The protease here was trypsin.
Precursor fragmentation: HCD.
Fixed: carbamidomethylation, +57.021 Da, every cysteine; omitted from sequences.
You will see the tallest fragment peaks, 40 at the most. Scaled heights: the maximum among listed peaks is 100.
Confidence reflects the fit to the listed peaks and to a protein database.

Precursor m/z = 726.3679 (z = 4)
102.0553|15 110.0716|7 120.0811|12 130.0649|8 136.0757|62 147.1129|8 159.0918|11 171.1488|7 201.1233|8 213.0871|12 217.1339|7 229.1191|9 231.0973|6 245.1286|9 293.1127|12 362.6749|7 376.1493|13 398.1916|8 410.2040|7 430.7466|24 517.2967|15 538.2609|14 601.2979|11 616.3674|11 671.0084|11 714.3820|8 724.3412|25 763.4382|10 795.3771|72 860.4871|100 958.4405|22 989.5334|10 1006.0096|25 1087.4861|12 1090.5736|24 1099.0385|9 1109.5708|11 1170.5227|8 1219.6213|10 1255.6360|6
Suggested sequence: unidentified
Precursor neutral mass: 2901.442 Da